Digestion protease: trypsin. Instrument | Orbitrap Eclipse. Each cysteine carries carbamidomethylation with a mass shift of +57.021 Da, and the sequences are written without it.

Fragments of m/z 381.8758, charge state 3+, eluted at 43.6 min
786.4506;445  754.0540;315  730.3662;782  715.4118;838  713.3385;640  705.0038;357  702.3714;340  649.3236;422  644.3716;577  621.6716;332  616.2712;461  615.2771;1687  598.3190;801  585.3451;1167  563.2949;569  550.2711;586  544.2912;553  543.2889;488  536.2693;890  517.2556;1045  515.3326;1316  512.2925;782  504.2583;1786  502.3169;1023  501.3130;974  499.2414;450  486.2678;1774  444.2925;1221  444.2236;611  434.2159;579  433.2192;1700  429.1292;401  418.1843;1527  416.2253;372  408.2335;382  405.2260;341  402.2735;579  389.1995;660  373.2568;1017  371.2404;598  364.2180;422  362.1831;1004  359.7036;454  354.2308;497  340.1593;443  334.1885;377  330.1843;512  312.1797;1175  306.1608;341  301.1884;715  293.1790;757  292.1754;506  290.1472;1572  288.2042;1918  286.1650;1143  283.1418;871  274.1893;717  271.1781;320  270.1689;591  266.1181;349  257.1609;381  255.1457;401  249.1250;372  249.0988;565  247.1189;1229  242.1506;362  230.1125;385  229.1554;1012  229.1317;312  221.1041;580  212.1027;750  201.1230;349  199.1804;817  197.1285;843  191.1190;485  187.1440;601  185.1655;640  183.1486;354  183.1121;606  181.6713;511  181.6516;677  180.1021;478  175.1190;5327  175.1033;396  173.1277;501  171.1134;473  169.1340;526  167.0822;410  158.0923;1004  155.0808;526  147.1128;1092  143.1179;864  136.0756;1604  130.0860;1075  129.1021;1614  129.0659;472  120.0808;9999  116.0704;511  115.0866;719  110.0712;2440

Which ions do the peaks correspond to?
  175.1190 y1
  274.1893 y2
  373.2568 y3
  444.2925 y4
  515.3326 y5
  644.3716 y6
  715.4118 y7
  786.4506 y8
  129.0659 b2
  158.0923 y1-NH3
  257.1609 y2-NH3
  340.1593 b5-H2O

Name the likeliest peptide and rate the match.
GAAGTAAQ[Deamidated]AAVVR
Reliability: 99%
Could also be: none found

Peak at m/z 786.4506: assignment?
m/z 786.4506, ion y8, the last 8 residues (AAQAAVVR), charge 1+.

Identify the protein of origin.
ESAT-6-like protein EsxB (esxB, P9WNK5), residues 45 to 57.

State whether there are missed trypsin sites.
Zero.

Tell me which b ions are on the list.
b2.